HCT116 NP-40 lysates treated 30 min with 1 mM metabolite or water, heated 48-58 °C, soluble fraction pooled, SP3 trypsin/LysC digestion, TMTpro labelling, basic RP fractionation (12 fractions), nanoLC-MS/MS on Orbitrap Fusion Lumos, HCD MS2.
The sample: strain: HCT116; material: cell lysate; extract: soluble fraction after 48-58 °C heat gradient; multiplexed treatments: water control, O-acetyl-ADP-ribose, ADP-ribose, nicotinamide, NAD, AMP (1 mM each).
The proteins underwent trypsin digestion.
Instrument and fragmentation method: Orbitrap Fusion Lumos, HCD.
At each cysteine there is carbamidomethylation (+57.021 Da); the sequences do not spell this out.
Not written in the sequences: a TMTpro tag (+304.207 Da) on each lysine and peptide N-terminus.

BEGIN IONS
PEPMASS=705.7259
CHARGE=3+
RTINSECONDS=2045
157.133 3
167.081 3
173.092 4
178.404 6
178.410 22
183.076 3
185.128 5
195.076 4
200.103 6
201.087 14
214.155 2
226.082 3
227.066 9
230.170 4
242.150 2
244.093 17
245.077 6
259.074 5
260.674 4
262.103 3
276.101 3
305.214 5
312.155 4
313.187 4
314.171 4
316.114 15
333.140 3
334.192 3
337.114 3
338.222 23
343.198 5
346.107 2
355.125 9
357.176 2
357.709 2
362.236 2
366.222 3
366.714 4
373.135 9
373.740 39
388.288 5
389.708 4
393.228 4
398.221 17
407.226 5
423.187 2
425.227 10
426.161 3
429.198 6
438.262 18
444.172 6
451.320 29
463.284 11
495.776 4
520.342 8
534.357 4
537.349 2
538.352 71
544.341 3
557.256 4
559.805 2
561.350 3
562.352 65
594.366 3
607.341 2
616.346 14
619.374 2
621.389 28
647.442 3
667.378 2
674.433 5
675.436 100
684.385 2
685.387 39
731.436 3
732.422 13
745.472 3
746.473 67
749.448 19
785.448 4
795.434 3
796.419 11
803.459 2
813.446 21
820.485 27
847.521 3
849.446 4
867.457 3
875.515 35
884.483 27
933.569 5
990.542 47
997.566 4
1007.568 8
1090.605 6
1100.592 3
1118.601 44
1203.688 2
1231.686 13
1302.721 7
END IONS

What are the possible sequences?
GTVLAEDQLAQM[Oxidation]SK
Est. probability: 99%

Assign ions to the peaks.
157.133  internal-LA-CO
173.092  internal-AE-CO
183.076  internal-AE-H2O
185.128  internal-LA
200.103  internal-AQ
201.087  internal-AE
214.155  internal-QL-CO
227.066  internal-ED-H2O
242.150  internal-QL
244.093  internal-DQ
245.077  internal-ED
260.674  y2-H2O 2+
276.101  internal-QM[Oxidation]
305.214  intact tag
313.187  internal-QLA
314.171  internal-LAE
316.114  internal-AED
334.192  y3-H2O 2+
343.198  y3 2+
355.125  internal-EDQ-H2O
357.176  internal-DQL
362.236  b1
373.135  internal-EDQ
398.221  y4-H2O 2+
407.226  y4 2+
429.198  internal-LAED
444.172  internal-AEDQ
451.320  y1
463.284  b2
520.342  y2-H2O
534.357  a3
538.352  y2
544.341  b3-H2O
562.352  b3
621.389  y3-CH4SO
647.442  a4
667.378  y3-H2O
675.436  b4
685.387  y3
746.473  b5
749.448  y4-CH4SO
795.434  y4-H2O
796.419  y4-NH3
813.446  y4
820.485  y5-CH4SO
847.521  a6
867.457  y5-NH3
875.515  b6
884.483  y5
933.569  y6-CH4SO
990.542  b7
997.566  y6
1090.605  a8
1100.592  b8-H2O
1118.601  b8
1203.688  a9
1231.686  b9
1302.721  b10